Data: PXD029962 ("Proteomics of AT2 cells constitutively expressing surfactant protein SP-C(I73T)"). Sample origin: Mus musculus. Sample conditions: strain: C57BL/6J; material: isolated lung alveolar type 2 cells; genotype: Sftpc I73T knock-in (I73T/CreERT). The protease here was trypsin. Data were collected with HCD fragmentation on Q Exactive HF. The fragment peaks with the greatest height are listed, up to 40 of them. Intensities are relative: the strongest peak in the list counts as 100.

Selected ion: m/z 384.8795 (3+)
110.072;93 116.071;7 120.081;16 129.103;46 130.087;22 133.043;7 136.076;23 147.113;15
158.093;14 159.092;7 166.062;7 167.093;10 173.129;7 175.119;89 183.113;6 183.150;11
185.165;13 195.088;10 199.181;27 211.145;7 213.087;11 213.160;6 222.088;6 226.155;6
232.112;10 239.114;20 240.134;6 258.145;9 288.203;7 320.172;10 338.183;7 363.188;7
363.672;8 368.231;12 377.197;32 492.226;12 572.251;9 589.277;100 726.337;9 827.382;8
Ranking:
* LLVTHPDMAR - 99%
Calculated monoisotopic mass: 1151.6121 Da
Error: +3.9 ppm
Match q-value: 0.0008
Species: Mus musculus
Observed mass: 1151.617 Da
Assigned peaks: imm(H) at 110.07, y1-17 at 158.09, y1 at 175.12, int LV-28 at 185.17, a2 at 199.18, int PD at 213.09, int LV at 213.16, int TH at 239.11, int VTH-18 at 320.17, int VTH at 338.18, y6^2 at 363.67, y3 at 377.20, y4 at 492.23, y5-17 at 572.25, y5 at 589.28, y6 at 726.34, y7 at 827.38